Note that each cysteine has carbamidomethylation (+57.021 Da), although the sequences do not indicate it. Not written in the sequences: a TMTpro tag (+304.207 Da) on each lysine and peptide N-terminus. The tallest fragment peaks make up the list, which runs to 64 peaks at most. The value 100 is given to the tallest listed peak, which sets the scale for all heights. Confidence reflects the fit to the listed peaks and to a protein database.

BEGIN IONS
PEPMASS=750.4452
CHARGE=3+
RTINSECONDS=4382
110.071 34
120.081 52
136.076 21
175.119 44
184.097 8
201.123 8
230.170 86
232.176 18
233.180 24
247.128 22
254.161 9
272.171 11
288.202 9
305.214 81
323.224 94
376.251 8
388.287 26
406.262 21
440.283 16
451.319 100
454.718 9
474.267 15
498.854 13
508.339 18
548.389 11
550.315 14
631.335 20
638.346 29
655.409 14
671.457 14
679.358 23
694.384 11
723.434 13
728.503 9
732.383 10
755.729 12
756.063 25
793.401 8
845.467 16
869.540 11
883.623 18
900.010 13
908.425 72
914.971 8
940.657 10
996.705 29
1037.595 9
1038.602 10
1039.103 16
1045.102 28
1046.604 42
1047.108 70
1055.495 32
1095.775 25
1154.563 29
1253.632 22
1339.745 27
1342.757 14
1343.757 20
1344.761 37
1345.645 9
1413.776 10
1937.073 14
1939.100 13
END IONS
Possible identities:
1) TGSENDFVVLKK	very strong, 99%
Mods: only the fixed ones
Chemical formula: C83[13C]21H172N18[15N]6O29
Theoretical neutral mass: 2248.3249 Da
Precursor mass error: -4.9 ppm
Share of listed intensity explained: 37%
Bonds covered: 10 of 11
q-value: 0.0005
Measured neutral mass: 2248.314 Da
Order not fixed by the main ion series: G2-S3
Fragment matches: 120.081 -> immonium F; 305.214 -> intact tag; 406.262 -> b1; 451.319 -> y1; 498.854 -> y3^2+; 548.389 -> y4^2+; 550.315 -> b3; 671.457 -> y6^2+; 679.358 -> b4; 793.401 -> b5; 883.623 -> y2; 900.010 -> b11^2+; 908.425 -> b6; 996.705 -> y3; 1055.495 -> b7; 1095.775 -> y4; 1154.563 -> b8; 1253.632 -> b9

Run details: Sample source (organism): Homo sapiens. The protein sample was treated with trypsin for digestion. Acquisition: HCD on Orbitrap Exploris 480.